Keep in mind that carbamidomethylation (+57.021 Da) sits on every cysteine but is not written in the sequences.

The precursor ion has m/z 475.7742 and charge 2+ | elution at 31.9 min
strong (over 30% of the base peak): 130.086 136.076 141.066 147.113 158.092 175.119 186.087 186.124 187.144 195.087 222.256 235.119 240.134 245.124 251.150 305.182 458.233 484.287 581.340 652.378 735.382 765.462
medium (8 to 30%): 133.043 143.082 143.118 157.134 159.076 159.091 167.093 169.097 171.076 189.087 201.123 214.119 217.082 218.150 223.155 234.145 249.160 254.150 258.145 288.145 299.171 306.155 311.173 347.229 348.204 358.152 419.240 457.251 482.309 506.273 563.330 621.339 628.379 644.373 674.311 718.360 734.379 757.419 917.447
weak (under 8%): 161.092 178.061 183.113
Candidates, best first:
* NAIAPHLSK (prob. 99%)
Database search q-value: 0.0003
From protein: Uncharacterized protein (KK1_009375, A0A151TT31)
Protein positions: 298-306
Marked peaks: 158.092: a2 | 581.340: y5 | 147.113: y1 | 186.087: b2 | 652.378: y6 | 765.462: y7 | 130.086: y1-NH3 | 484.287: y4 | 299.171: b3 | 347.229: y3 | 419.240: int IAPH | 348.204: int PHL | 306.155: int APH | 563.330: y5-H2O | 234.145: y2

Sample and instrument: The sample was prepared from Cajanus cajan. Sample conditions: material: leaf. Digestion: trypsin. Instrument: Q Exactive HF.